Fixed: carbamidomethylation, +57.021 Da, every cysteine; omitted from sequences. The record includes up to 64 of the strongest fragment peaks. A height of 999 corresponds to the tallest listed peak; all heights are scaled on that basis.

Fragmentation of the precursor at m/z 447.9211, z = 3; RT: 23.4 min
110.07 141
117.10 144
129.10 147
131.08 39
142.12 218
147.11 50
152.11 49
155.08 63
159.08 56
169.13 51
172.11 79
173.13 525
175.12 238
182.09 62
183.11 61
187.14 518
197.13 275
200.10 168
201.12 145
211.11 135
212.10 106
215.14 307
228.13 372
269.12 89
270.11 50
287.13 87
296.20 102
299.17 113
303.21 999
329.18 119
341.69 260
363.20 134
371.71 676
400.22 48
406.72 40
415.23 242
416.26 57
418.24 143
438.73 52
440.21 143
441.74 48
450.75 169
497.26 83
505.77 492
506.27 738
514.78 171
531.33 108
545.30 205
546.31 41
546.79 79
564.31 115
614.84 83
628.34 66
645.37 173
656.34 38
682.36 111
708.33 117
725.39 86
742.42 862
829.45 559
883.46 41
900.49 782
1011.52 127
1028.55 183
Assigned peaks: 131.08 internal-AS-28, 152.11 y2^2, 159.08 internal-AS, 172.11 internal-QA-28, 173.13 internal-TV-28, 175.12 y1, 183.11 internal-TV-18, 187.14 a2, 197.13 b2-18, 200.10 internal-QA, 201.12 internal-TV, 212.10 internal-PN, 215.14 b2, 228.13 internal-VQ, 269.12 internal-QAS-18, 287.13 internal-QAS, 296.20 b3-18, 299.17 internal-VQA, 303.21 y2, 329.18 internal-TVQ, 363.20 y6-17^2, 371.71 y6^2, 400.22 internal-TVQA, 406.72 y7-17^2, 415.23 y7^2, 418.24 y3, 440.21 internal-PNLD, 441.74 y8-18^2, 450.75 y8^2, 505.77 y9-18^2, 506.27 y9-17^2, 514.78 y9^2, 531.33 y4, 564.31 y10^2, 614.84 y11^2, 628.34 y5-17, 645.37 y5, 725.39 y6-17, 742.42 y6, 829.45 y7, 883.46 y8-17, 900.49 y8, 1011.52 y9-17, 1028.55 y9
Best candidate: ITVQASPNLDKR
Probability correct: 0.99
Alternative assignments: none
Modifications: none
Elemental formula: C57H100N18O19
Backbone bonds with an ion: 11 of 11
Residues whose order the peaks leave open: none

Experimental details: Sample details: run type: standard. The method of fragmentation was HCD. No biological sample was used; the peptides were synthesised.